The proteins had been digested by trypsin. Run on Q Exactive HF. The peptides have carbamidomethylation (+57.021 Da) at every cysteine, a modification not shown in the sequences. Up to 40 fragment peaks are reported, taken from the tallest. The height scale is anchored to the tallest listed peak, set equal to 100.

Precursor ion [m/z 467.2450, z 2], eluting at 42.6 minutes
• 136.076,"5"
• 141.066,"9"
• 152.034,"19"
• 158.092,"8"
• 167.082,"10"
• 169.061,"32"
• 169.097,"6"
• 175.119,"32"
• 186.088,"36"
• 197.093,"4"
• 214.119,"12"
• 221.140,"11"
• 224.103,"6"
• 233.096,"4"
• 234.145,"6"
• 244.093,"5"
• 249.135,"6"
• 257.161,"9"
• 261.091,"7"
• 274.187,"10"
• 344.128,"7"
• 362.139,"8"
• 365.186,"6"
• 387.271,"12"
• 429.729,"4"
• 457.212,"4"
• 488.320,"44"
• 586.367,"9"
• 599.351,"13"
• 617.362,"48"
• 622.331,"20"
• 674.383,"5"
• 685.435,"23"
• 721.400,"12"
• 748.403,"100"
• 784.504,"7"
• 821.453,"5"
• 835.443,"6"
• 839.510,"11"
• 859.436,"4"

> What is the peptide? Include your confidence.
- GQMETLVR, probability 99%

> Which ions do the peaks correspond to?
748.403: y6 | 617.362: y5 | 488.320: y4 | 186.088: b2 | 175.119: y1 | 169.061: b2-NH3 | 599.351: y5-H2O | 387.271: y3 | 274.187: y2 | 257.161: y2-NH3 | 362.139: internal MET | 158.092: a2 | 261.091: internal ME | 344.128: internal MET-H2O | 233.096: internal ME-CO | 429.729: y7-H2O^2+ | 859.436: y7-NH3

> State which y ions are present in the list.
y1, y2, y3, y4, y5 and y6.